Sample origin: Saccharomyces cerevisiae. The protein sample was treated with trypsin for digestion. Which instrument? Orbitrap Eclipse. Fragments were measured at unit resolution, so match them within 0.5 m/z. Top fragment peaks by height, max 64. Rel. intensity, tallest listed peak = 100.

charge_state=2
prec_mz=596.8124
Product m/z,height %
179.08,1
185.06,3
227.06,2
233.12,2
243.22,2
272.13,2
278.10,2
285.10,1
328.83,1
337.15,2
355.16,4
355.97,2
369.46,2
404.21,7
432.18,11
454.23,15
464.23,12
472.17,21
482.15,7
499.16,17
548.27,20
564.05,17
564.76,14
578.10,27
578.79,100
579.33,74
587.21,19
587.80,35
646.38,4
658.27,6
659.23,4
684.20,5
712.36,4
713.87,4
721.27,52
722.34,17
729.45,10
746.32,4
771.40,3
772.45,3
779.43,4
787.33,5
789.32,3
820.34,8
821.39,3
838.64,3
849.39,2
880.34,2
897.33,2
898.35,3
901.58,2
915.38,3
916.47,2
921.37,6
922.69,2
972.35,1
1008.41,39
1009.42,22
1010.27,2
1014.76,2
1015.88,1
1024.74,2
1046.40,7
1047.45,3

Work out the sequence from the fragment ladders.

Taking the precursor at m/z 596.8124 with its charge of 2+, we get a neutral mass of 1191.610 Da.

y fragments, read from the C-terminus, starting with one water and one proton (19.018):
y2 278.10: +259.08 = a mass that would fit C + R, or K/Q + M
y3 464.23: +186.13 = W
y5 721.27: +257.04 = a mass that would fit A + W, or E + K/Q, or R + T
y6 820.34: +99.07 = V
y7 921.37: +101.03 = T
y8 1008.41: +87.04 = S
What remains between the final y ion and the whole peptide (MH+)? 184.21 = a mass that would fit A + L/I, or P + S

b fragments, read from the N-terminus, starting with one proton (1.007):
b2 185.06: +184.05 = a mass that would fit A + L/I, or P + S
b3 272.13: +87.07 = S
b5 472.17: +200.04 = a mass that would fit A + E, or C + P, or L/I + S, or T + V
b6 658.27: +186.10 = W
b7 729.45: +71.18 = A
b8 915.38: +185.93 = W
b9 1046.40: +131.02 = M
Gap from the last b ion to MH+ - H2O: 128.21 = K/Q

Result: <gap 184.05>STVWAWM(K/Q), incomplete where a mass is shown.

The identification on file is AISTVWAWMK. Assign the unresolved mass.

- AI: calculated 184.121, observed 184.05
Whole peptide: calculated 1191.611 Da, measured 1191.610.

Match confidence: high
Fragment ions: b_2+ = 185.06 | b_3+ = 272.13 | y_2+ = 278.10 | b_4-H2O+ = 355.16 | b_5-H2O+ = 454.23 | y_3+ = 464.23 | b_5+ = 472.17 | precursor-H2O++ = 587.80 | b_6+ = 658.27 | y_5+ = 721.27 | y_5+ 13C = 722.34 | b_7+ = 729.45 | y_6+ = 820.34 | y_6+ 13C = 821.39 | b_8+ = 915.38 | b_8+ 13C = 916.47 | y_7+ = 921.37 | y_8+ = 1008.41 | y_8+ 13C = 1009.42 | b_9+ = 1046.40 | b_9+ 13C = 1047.45